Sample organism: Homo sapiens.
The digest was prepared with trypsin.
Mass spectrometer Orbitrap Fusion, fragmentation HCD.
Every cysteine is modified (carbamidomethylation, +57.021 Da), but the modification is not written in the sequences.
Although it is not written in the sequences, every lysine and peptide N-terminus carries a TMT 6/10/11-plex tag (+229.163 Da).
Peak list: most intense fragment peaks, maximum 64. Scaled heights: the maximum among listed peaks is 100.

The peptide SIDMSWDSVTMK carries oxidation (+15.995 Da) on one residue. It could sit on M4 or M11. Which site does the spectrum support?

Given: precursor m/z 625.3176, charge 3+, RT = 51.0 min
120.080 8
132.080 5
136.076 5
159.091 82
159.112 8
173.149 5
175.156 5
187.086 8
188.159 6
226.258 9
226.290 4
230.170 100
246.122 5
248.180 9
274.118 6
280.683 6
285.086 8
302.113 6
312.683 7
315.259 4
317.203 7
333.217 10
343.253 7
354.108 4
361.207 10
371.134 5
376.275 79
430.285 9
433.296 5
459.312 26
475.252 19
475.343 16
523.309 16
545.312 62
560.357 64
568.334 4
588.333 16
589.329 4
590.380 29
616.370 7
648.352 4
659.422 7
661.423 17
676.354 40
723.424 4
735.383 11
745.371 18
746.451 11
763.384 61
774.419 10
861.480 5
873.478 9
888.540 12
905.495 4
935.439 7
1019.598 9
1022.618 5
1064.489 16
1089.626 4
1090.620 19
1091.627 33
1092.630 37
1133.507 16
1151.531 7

y2 at 523.309, b4 at 676.354 and b5 at 763.384 can be explained by M11 but not by M4. The site is M11: SIDMSWDSVTM[Oxidation]K.

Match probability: 0.99
Peak identities:
230.17 → intact tag
159.09 → immonium W
376.28 → y1
560.36 → y3-CH4SO
545.31 → b3
763.38 → b5
676.35 → b4
459.31 → y2-CH4SO
745.37 → b5-H2O
1133.51 → b8-H2O
523.31 → y2
1064.49 → b7
430.29 → b2
317.20 → b1
1151.53 → b8
312.68 → y3++
280.68 → y3-CH4SO++
861.48 → y6-CH4SO
723.42 → y4